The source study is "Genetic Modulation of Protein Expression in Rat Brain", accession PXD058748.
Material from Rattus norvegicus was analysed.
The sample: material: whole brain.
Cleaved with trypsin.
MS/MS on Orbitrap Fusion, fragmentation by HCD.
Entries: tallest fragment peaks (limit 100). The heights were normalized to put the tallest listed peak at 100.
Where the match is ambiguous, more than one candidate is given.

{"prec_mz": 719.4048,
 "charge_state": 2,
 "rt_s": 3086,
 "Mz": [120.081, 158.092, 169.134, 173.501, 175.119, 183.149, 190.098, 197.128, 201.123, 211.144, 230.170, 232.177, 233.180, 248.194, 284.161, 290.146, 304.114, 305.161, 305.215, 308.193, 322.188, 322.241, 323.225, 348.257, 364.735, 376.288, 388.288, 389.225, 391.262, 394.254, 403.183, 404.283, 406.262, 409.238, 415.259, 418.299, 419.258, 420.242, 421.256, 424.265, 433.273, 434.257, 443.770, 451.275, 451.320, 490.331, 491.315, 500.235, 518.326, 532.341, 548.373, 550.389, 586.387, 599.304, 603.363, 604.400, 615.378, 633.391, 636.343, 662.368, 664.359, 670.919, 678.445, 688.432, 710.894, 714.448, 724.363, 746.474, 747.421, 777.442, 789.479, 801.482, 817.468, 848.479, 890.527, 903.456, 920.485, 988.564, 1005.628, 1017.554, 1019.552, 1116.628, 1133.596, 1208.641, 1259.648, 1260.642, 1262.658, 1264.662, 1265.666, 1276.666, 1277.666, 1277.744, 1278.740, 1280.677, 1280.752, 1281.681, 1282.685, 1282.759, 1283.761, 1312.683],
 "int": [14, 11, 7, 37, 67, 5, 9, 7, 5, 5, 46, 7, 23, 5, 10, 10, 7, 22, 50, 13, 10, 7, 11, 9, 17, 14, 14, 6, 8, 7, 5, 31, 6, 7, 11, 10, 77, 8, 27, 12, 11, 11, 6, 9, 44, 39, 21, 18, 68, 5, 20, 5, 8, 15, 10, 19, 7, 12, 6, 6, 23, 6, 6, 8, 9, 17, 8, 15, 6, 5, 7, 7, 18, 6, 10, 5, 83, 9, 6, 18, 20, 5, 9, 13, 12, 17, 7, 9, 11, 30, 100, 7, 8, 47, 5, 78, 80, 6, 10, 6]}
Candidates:
* [+304.2071]-NVPVSSEVFR (confident, 99%)
Modified residues: a TMTpro tag on the N-terminus
Elemental formula: C58[13C]7H105N15[15N]2O19
Theoretical neutral mass: 1436.7948 Da
Error: +0.2 ppm
Share of listed intensity explained: 36%
Bonds covered: 8 of 9
Protein: Poly [ADP-ribose] polymerase (Parp14, F1LZ05)
Residues: 528-537
Measured neutral mass: 1436.795 Da
Residues the ladder does not order: S6-E7
Ions assigned: {"120.081": "Imm-F", "158.092": "y1-NH3", "175.119": "y1", "284.161": "int PVS", "304.114": "int SSE", "305.161": "y2-NH3", "305.215": "cleaved tag", "322.188": "y2", "391.262": "a1", "403.183": "int VSSE", "419.258": "b1", "421.256": "y3", "490.331": "a2", "500.235": "int PVSSE", "518.326": "b2", "599.304": "int PVSSEV", "615.378": "b3", "710.894": "precursor-NH3 2+", "714.448": "b4", "724.363": "y6", "801.482": "b5", "903.456": "y8-NH3", "920.485": "y8", "1017.554": "b7", "1019.552": "y9", "1116.628": "b8"}